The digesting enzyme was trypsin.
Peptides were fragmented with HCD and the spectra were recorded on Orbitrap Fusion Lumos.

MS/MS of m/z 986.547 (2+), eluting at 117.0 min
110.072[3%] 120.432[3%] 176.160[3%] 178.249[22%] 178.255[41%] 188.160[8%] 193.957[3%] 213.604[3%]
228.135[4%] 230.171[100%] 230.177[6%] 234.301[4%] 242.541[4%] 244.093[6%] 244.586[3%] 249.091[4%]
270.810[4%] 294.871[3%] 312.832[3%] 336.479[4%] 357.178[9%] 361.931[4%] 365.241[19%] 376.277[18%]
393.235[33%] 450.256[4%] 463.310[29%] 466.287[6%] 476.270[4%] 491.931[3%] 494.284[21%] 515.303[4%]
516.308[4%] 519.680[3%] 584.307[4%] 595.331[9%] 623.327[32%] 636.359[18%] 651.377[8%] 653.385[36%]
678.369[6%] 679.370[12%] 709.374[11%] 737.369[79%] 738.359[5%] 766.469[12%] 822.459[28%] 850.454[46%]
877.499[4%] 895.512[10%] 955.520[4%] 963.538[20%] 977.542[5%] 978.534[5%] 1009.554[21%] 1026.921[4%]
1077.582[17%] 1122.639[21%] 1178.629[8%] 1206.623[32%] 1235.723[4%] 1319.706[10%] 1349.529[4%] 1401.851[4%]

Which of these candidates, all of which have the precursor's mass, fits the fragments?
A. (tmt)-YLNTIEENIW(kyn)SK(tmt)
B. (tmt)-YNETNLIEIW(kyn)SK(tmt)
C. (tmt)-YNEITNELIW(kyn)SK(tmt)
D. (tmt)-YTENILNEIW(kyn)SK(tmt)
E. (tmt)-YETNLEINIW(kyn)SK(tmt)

Candidate D: (tmt)-YTENILNEIW(kyn)SK(tmt). b and y ions with a match: 9 for A, 11 for B, 9 for C, 17 for D and 12 for E.

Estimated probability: 90%
Fragment ions: 228.135 is int NI; 230.171 is tag ion; 244.093 is int EN; 357.178 is int ENI; 365.241 is a1; 376.277 is y1; 393.235 is b1; 463.310 is y2; 466.287 is a2; 476.270 is b2-H2O; 494.284 is b2; 595.331 is a3; 623.327 is b3; 636.359 is y3-NH3; 653.385 is y3; 709.374 is a4; 737.369 is b4; 766.469 is y4; 822.459 is a5; 850.454 is b5; 877.499 is y5-H2O; 895.512 is y5; 963.538 is b6; 977.542 is p-H2O++; 1009.554 is y6; 1077.582 is b7; 1122.639 is y7; 1178.629 is a8; 1206.623 is b8; 1235.723 is y8; 1319.706 is b9